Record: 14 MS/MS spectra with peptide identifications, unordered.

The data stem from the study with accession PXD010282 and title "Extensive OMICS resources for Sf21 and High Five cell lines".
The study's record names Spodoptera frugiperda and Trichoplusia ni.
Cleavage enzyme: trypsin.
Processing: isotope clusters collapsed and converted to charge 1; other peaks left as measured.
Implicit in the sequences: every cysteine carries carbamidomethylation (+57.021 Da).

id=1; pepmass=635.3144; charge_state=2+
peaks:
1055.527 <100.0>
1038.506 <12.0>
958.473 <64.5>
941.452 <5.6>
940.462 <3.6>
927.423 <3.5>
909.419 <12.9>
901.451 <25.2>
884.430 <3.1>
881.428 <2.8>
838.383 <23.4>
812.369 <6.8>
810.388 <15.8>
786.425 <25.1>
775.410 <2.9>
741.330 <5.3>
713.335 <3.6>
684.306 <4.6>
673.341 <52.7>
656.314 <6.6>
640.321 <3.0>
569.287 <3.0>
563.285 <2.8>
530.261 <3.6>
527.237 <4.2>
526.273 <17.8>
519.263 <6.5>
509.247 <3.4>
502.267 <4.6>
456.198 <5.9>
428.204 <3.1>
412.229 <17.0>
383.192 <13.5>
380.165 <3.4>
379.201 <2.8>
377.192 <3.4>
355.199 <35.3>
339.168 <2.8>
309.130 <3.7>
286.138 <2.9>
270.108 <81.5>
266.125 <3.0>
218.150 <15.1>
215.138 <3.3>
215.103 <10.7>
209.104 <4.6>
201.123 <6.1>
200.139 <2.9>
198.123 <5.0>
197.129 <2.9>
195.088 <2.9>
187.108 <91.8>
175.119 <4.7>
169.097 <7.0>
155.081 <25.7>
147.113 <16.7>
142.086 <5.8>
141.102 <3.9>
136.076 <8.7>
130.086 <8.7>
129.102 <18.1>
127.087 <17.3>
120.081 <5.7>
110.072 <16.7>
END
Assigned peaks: 147.113 is y1; 218.150 is y2; 412.229 is y4; 526.273 is y5; 673.341 is y6; 786.425 is y7; 901.451 is y8; 958.473 is y9; 1055.527 is y10; 215.103 is b2; 129.102 is y1-H2O; 130.086 is y1-NH3; 200.139 is y2-H2O; 201.123 is y2-NH3; 509.247 is y5-NH3; 656.314 is y6-NH3; 884.430 is y8-NH3; 940.462 is y9-H2O; 941.452 is y9-NH3; 1038.506 is y10-NH3; 519.263 is y10-H2O(2+); 569.287 is y11-NH3(2+); 187.108 is a2; 127.087 is int(PG-CO); 155.081 is int(PG); 195.088 is int(GH); 197.129 is int(VP); 209.104 is int(HA); 266.125 is int(GHA); 270.108 is int(PGD); 286.138 is int(GDI); 309.130 is int(NGH); 380.165 is int(NGHA); 383.192 is int(PGDI); 456.198 is int(FNGH); 530.261 is int(PGDIF); 110.072 is H immonium; 120.081 is F immonium
Proposed peptide: DVPGDIFNGHAK
Posterior probability: 0.99
Share of listed intensity explained: 80%
Bonds covered: 9 of 11

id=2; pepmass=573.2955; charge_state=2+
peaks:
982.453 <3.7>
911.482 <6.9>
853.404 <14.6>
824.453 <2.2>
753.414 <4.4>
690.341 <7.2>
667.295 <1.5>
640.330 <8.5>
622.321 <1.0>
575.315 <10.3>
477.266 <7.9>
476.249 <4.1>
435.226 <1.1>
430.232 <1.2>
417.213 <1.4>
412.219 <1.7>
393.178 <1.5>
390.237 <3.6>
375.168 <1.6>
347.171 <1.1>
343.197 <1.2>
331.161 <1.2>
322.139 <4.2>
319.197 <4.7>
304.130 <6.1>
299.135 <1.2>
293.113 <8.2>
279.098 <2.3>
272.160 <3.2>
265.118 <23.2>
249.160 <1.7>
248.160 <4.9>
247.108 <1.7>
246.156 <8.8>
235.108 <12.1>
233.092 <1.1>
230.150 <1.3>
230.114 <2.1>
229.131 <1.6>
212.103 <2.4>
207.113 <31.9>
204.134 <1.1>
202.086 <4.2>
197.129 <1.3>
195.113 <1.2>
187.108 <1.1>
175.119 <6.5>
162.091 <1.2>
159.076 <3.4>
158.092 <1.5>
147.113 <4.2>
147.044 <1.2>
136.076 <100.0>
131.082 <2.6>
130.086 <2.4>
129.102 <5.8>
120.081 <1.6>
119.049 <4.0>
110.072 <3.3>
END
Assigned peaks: 147.113 is y1; 248.160 is y2; 319.197 is y3; 390.237 is y4; 477.266 is y5; 640.330 is y6; 753.414 is y7; 824.453 is y8; 911.482 is y9; 235.108 is b2; 322.139 is b3; 393.178 is b4; 129.102 is y1-H2O; 130.086 is y1-NH3; 230.150 is y2-H2O; 622.321 is y6-H2O; 304.130 is b3-H2O; 375.168 is b4-H2O; 207.113 is a2; 131.082 is int(AS-CO); 159.076 is int(AS); 212.103 is int(ASA-H2O); 230.114 is int(ASA); 272.160 is int(SAL); 331.161 is int(SAAT); 343.197 is int(ASAL); 435.226 is int(SALY); 136.076 is Y immonium
Proposed peptide: YASALYSAATK
Posterior probability: 0.99
Share of listed intensity explained: 65%
Bonds covered: 9 of 10
Species: Spodoptera frugiperda

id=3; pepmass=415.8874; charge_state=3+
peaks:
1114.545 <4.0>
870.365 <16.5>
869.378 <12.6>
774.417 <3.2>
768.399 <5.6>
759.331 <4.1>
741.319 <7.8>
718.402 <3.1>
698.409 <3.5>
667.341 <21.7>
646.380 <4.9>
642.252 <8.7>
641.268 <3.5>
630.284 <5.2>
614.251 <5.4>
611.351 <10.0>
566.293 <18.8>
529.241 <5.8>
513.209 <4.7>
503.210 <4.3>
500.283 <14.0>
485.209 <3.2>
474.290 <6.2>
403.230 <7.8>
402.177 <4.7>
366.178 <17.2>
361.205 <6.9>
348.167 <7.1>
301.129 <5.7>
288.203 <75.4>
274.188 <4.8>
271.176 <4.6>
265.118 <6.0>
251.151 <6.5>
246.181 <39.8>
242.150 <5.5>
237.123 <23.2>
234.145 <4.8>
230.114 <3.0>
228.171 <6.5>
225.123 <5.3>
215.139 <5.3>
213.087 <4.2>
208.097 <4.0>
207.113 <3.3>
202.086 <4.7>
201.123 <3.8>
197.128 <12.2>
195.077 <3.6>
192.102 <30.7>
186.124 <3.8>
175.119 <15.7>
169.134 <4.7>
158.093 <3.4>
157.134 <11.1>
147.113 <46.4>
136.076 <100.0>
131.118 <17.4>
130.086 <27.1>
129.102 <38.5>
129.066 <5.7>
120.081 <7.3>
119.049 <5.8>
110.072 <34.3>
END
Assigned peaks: 147.113 is y1; 246.181 is y2; 361.205 is y3; 474.290 is y4; 611.351 is y5; 774.417 is y6; 242.150 is b2; 129.102 is y1-H2O; 130.086 is y1-NH3; 228.171 is y2-H2O; 1114.545 is y9-H2O; 225.123 is b2-NH3; 366.178 is int(HLD); 402.177 is int(TYH); 529.241 is int(YHLD); 110.072 is H immonium; 136.076 is Y immonium
Proposed peptide: LQETYHLDVK
Posterior probability: 0.99
Share of listed intensity explained: 45%
Bonds covered: 7 of 9
Species: Spodoptera frugiperda

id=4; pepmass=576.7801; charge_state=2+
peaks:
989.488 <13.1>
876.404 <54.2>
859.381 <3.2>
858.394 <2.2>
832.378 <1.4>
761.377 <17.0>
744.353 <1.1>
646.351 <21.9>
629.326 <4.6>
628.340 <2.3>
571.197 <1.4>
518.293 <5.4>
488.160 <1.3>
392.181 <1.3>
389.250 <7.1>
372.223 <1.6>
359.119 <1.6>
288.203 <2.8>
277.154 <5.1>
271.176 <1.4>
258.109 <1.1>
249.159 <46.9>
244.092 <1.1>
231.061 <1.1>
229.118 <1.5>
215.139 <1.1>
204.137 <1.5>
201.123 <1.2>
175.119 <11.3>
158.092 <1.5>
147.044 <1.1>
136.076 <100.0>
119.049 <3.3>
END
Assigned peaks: 175.119 is y1; 288.203 is y2; 389.250 is y3; 518.293 is y4; 646.351 is y5; 761.377 is y6; 876.404 is y7; 989.488 is y8; 277.154 is b2; 392.181 is b3; 158.092 is y1-NH3; 271.176 is y2-NH3; 372.223 is y3-NH3; 628.340 is y5-H2O; 629.326 is y5-NH3; 744.353 is y6-NH3; 858.394 is y7-H2O; 859.381 is y7-NH3; 249.159 is a2; 201.123 is int(LD-CO); 215.139 is int(TL); 229.118 is int(LD); 231.061 is int(DD); 244.092 is int(DQ); 258.109 is int(QE); 359.119 is int(DDQ); 488.160 is int(DDQE); 136.076 is Y immonium
Proposed peptide: YLDDQETLR
Posterior probability: 0.99
Share of listed intensity explained: 97%
Bonds covered: 8 of 8

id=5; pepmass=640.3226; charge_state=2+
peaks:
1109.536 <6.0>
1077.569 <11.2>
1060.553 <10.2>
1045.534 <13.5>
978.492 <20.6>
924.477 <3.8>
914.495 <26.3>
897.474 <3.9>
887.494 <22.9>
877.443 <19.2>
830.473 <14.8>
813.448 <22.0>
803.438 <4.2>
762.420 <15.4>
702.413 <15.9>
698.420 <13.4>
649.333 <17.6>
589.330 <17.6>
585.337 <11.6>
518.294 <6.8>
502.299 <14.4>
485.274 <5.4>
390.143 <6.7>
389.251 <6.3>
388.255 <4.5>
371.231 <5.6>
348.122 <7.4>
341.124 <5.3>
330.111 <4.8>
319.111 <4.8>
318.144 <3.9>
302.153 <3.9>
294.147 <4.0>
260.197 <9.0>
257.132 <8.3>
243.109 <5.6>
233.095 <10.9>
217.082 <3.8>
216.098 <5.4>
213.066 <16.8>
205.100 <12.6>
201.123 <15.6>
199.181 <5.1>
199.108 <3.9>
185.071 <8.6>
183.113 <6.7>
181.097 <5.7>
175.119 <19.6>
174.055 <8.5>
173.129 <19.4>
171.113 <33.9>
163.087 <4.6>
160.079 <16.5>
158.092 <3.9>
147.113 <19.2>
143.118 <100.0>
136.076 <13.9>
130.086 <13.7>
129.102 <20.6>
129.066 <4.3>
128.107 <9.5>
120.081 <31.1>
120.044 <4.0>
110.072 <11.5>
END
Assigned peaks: 147.113 is y1; 260.197 is y2; 388.255 is y3; 502.299 is y4; 649.333 is y5; 762.420 is y6; 877.443 is y7; 978.492 is y8; 1109.536 is y9; 171.113 is b2; 302.153 is b3; 129.102 is y1-H2O; 130.086 is y1-NH3; 371.231 is y3-NH3; 485.274 is y4-NH3; 585.337 is y5-CH4SO; 698.420 is y6-CH4SO; 813.448 is y7-CH4SO; 914.495 is y8-CH4SO; 1045.534 is y9-CH4SO; 143.118 is a2; 330.111 is int(MTD-H2O); 348.122 is int(MTD); 390.143 is int(M[Oxidation]NQ)
Proposed peptide: GIMTDIM[Oxidation]NQLK
Posterior probability: 0.99
Share of listed intensity explained: 51%
Bonds covered: 9 of 10
Species: Spodoptera frugiperda

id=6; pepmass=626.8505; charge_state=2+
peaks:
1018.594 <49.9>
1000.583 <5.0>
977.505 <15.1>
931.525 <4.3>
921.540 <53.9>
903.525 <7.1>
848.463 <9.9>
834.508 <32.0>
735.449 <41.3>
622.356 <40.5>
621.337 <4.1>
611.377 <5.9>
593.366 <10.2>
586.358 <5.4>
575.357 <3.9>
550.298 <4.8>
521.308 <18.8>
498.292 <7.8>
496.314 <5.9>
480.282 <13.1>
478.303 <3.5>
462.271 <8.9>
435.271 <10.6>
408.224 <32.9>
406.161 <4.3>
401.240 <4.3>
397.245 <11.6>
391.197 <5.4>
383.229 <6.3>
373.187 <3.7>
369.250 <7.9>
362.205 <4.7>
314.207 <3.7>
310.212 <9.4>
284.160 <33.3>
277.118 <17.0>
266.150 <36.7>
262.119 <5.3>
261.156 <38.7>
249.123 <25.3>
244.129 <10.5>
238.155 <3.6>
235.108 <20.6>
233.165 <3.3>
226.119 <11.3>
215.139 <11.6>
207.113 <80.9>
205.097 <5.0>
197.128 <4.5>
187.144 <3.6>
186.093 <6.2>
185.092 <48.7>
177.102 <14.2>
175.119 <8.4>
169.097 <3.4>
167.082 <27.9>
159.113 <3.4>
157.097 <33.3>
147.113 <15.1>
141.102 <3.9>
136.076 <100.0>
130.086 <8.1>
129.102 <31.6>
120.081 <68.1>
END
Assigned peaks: 147.113 is y1; 261.156 is y2; 408.224 is y3; 521.308 is y4; 622.356 is y5; 834.508 is y7; 921.540 is y8; 1018.594 is y9; 235.108 is b2; 129.102 is y1-H2O; 130.086 is y1-NH3; 244.129 is y2-NH3; 391.197 is y3-NH3; 903.525 is y8-H2O; 1000.583 is y9-H2O; 207.113 is a2; 141.102 is int(AP-CO); 157.097 is int(PS-CO); 167.082 is int(PS-H2O); 169.097 is int(AP); 185.092 is int(PS); 187.144 is int(LT-CO); 197.128 is int(LT-H2O); 215.139 is int(LT); 262.119 is int(FN); 266.150 is int(PSV-H2O); 284.160 is int(PSV); 314.207 is int(VLT); 362.205 is int(TLF); 397.245 is int(PSVL); 401.240 is int(SVLT); 498.292 is int(PSVLT); 611.377 is int(PSVLTL); 120.081 is F immonium; 136.076 is Y immonium
Proposed peptide: YAPSVLTLFNK
Posterior probability: 0.99
Share of listed intensity explained: 76%
Bonds covered: 8 of 10
Species: Spodoptera frugiperda

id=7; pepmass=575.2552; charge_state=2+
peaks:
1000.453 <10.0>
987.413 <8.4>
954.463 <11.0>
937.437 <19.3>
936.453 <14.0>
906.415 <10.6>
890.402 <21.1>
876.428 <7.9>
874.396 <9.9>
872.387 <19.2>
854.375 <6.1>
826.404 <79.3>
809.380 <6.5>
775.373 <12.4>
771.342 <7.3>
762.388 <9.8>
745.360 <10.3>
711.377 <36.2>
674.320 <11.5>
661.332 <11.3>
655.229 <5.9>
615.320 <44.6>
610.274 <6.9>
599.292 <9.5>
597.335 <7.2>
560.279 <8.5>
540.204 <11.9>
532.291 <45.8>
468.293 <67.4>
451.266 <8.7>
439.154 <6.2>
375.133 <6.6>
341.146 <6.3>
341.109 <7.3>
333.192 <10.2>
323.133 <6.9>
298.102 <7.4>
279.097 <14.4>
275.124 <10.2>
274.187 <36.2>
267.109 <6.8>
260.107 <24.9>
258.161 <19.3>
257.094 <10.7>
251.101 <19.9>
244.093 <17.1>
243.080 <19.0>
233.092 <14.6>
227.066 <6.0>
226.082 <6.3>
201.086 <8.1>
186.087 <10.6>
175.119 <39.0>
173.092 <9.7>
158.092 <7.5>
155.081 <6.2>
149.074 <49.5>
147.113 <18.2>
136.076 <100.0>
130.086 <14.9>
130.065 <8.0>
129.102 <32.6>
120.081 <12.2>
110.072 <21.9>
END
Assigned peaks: 175.119 is y1; 532.291 is y4; 661.332 is y5; 775.373 is y6; 890.402 is y7; 260.107 is b2; 375.133 is b3; 158.092 is y1-NH3; 468.293 is y4-CH4SO; 597.335 is y5-CH4SO; 711.377 is y6-CH4SO; 826.404 is y7-CH4SO; 872.387 is y7-H2O; 954.463 is y8-CH4SO; 1000.453 is y8-H2O; 243.080 is b2-NH3
Proposed peptide: MQDNEPLM[Oxidation]R
Posterior probability: 0.99
Share of listed intensity explained: 37%
Bonds covered: 5 of 8

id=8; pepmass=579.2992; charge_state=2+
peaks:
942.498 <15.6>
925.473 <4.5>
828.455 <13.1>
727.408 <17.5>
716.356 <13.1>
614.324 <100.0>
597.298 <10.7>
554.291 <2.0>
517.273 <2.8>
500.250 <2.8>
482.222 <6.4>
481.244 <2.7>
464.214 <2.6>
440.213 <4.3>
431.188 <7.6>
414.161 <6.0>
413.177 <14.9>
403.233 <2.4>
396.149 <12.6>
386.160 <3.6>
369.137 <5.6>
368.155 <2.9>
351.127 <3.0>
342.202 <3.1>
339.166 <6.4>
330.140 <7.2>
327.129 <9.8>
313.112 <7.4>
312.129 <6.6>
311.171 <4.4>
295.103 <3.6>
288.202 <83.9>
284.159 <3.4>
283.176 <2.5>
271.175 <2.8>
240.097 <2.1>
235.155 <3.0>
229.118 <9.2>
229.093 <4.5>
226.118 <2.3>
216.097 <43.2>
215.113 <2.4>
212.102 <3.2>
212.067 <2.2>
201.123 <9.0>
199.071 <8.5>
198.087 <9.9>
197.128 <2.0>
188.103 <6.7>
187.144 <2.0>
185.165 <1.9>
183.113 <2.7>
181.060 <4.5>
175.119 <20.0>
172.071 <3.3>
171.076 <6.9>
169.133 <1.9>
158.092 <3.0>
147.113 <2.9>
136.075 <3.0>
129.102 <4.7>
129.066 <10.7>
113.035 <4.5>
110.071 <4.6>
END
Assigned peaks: 175.119 is y1; 288.202 is y2; 403.233 is y3; 517.273 is y4; 614.324 is y5; 727.408 is y6; 828.455 is y7; 942.498 is y8; 216.097 is b2; 330.140 is b3; 431.188 is b4; 158.092 is y1-NH3; 271.175 is y2-NH3; 500.250 is y4-NH3; 597.298 is y5-NH3; 925.473 is y8-NH3; 198.087 is b2-H2O; 199.071 is b2-NH3; 312.129 is b3-H2O; 313.112 is b3-NH3; 413.177 is b4-H2O; 414.161 is b4-NH3; 188.103 is a2; 201.123 is int(DL-CO); 212.102 is int(PN); 229.093 is int(NN); 229.118 is int(DL); 327.129 is int(PND); 440.213 is int(IPND)
Proposed peptide: TNNTIPNDLR
Posterior probability: 0.99
Share of listed intensity explained: 75%
Bonds covered: 8 of 9

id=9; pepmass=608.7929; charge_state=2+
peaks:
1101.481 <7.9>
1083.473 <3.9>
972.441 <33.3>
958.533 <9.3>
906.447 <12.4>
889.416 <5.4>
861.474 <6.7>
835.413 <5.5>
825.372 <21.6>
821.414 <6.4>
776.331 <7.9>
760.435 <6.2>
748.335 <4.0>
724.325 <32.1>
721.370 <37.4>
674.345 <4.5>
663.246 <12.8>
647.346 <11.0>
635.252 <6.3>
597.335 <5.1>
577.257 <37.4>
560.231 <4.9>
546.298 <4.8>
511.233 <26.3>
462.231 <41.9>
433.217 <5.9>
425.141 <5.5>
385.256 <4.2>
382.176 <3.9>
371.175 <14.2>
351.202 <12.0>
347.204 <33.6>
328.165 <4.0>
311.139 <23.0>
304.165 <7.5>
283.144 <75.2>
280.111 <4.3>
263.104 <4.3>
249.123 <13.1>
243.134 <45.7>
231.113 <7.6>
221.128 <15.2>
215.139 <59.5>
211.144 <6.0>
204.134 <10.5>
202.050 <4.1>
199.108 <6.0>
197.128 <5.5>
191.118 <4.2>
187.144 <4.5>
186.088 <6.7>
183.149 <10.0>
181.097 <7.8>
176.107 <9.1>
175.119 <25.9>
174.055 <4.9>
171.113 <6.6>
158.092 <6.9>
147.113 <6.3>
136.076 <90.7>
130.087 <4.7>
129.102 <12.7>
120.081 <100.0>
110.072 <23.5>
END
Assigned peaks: 147.113 is y1; 204.134 is y2; 351.202 is y3; 511.233 is y4; 721.370 is y6; 835.413 is y7; 906.447 is y8; 311.139 is b2; 382.176 is b3; 129.102 is y1-H2O; 130.087 is y1-NH3; 889.416 is y8-NH3; 283.144 is a2; 371.175 is int(PIC); 120.081 is F immonium; 136.076 is Y immonium
Proposed peptide: YFANPICFGK
Posterior probability: 0.99
Share of listed intensity explained: 42%
Bonds covered: 7 of 9

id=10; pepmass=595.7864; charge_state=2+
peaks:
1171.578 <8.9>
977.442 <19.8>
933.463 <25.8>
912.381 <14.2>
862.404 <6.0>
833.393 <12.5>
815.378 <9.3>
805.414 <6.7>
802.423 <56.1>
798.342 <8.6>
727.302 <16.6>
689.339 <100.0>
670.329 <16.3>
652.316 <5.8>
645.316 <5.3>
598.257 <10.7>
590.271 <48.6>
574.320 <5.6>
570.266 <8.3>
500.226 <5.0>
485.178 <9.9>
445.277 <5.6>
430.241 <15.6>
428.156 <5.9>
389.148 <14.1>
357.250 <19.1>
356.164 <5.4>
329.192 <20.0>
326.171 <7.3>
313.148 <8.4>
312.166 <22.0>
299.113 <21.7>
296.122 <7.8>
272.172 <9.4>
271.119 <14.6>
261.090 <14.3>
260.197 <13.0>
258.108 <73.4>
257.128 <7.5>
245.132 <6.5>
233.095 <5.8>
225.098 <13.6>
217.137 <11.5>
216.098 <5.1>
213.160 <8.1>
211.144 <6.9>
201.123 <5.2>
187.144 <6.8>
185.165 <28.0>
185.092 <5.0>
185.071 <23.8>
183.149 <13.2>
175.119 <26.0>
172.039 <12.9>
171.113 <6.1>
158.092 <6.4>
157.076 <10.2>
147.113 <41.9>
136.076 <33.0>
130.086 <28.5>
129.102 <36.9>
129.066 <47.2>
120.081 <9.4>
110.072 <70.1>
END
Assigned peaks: 175.119 is y1; 329.192 is y3; 430.241 is y4; 590.271 is y5; 689.339 is y6; 802.423 is y7; 933.463 is y8; 129.066 is b2; 258.108 is b3; 389.148 is b4; 158.092 is y1-NH3; 312.166 is y3-NH3
Proposed peptide: GAEMIVCTPGR
Posterior probability: 0.99
Share of listed intensity explained: 39%
Bonds covered: 8 of 10

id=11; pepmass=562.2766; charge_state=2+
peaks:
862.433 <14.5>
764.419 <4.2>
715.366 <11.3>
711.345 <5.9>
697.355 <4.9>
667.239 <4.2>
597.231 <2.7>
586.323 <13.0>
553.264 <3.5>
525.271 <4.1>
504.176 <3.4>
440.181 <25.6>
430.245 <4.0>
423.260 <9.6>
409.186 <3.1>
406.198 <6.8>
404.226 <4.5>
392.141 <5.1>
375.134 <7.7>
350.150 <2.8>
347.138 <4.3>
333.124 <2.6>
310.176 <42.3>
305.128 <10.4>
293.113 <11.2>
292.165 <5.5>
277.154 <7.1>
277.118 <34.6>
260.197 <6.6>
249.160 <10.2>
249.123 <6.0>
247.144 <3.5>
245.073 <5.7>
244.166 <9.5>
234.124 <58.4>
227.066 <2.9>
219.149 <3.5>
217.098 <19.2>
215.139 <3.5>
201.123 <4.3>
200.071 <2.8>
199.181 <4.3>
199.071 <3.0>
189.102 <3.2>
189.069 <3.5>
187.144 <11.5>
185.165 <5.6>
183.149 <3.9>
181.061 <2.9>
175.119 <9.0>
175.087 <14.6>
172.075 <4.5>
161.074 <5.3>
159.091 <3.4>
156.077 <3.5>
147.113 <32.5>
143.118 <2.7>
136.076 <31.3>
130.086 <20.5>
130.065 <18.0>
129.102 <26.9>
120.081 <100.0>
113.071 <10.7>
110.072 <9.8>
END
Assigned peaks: 147.113 is y1; 310.176 is y2; 423.260 is y3; 586.323 is y4; 715.366 is y5; 862.433 is y6; 409.186 is b3; 129.102 is y1-H2O; 130.086 is y1-NH3; 292.165 is y2-H2O; 697.355 is y5-H2O; 234.124 is a2; 249.123 is int(FE-CO); 249.160 is int(YI-CO); 277.118 is int(FE); 277.154 is int(YI); 293.113 is int(EY); 406.198 is int(EYI); 440.181 is int(FEY); 553.264 is int(FEYI); 120.081 is F immonium; 136.076 is Y immonium
Proposed peptide: NFFEYIYK
Posterior probability: 0.99
Share of listed intensity explained: 66%
Bonds covered: 6 of 7

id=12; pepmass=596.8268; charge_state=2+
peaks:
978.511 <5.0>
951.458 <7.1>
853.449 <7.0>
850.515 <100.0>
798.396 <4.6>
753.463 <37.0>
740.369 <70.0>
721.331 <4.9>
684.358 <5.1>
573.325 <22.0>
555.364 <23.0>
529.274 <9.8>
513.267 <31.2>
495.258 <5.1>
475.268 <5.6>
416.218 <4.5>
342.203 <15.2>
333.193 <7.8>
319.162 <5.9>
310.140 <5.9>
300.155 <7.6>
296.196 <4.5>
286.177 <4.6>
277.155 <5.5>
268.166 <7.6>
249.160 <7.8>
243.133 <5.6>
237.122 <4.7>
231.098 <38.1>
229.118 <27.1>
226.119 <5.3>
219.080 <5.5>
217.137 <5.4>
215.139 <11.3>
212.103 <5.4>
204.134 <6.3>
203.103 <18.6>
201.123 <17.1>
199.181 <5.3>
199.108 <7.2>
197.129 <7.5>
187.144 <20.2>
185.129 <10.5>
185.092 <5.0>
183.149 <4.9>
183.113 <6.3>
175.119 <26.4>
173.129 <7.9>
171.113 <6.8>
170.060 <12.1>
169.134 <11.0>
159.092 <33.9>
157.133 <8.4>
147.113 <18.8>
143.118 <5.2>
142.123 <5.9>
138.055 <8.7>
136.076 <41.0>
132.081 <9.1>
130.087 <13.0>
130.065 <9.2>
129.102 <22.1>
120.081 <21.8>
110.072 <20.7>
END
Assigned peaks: 147.113 is y1; 573.325 is y5; 978.511 is y8; 215.139 is b2; 129.102 is y1-H2O; 130.087 is y1-NH3; 684.358 is y6-H2O; 197.129 is b2-H2O; 187.144 is a2; 136.076 is Y immonium
Proposed peptide: LTYLEPSLEK
Posterior probability: 0.90
Share of listed intensity explained: 18%
Bonds covered: 3 of 9

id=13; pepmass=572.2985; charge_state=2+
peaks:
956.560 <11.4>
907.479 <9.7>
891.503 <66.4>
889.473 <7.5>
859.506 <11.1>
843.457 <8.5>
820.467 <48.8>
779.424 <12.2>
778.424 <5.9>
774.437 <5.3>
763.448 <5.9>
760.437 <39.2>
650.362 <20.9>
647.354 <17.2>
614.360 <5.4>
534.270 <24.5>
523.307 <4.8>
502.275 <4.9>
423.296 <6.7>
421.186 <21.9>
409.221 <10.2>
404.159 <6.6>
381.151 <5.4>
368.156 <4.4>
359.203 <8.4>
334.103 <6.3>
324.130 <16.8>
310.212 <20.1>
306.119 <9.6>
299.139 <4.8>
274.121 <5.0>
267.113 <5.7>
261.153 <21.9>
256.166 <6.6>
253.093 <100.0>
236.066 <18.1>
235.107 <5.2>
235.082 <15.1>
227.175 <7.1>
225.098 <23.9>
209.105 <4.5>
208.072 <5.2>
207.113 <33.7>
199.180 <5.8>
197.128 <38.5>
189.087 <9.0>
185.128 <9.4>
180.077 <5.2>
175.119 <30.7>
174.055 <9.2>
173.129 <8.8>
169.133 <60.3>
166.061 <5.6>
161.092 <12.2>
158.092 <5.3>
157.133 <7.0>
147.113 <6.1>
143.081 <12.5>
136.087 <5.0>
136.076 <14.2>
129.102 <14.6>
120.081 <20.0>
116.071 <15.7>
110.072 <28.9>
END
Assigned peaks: 175.119 is y1; 650.362 is y5; 763.448 is y6; 820.467 is y7; 891.503 is y8; 253.093 is b2; 324.130 is b3; 381.151 is b4; 158.092 is y1-NH3; 235.082 is b2-H2O; 306.119 is b3-H2O; 225.098 is a2; 110.072 is H immonium; 120.081 is F immonium
Proposed peptide: DHAGLTNFLR
Posterior probability: 0.99
Share of listed intensity explained: 40%
Bonds covered: 5 of 9
Species: Spodoptera frugiperda

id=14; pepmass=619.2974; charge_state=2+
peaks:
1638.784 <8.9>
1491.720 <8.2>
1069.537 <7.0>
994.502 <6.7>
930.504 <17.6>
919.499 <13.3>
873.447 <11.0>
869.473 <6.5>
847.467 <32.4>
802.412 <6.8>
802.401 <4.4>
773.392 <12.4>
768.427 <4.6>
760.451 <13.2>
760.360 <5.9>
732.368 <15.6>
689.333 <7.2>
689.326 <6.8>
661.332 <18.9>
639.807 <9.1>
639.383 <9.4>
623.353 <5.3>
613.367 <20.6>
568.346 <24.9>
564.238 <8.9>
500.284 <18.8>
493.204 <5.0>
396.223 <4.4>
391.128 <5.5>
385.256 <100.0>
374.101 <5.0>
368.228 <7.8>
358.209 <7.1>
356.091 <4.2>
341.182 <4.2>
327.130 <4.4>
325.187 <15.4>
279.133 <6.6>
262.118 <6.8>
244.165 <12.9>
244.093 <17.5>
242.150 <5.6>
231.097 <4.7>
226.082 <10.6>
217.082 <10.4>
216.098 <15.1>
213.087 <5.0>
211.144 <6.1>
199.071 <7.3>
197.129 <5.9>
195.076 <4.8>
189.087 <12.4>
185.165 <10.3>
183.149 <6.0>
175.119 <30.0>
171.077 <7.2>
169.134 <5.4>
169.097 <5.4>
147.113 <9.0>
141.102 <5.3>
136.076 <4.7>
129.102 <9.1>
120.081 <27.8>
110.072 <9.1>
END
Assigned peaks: 175.119 is y1; 385.256 is y3; 500.284 is y4; 613.367 is y5; 847.467 is y7; 994.502 is y8; 244.093 is b2; 391.128 is b3; 368.228 is y3-NH3; 930.504 is y8-CH4SO; 226.082 is b2-H2O; 327.130 is b3-CH4SO; 374.101 is b3-NH3; 216.098 is a2; 183.149 is int(PI-CO); 211.144 is int(PI); 213.087 is int(DP); 120.081 is F immonium
Proposed peptide: NEM[Oxidation]SFIDPIR
Posterior probability: 0.99
Share of listed intensity explained: 46%
Bonds covered: 6 of 9
Species: Spodoptera frugiperda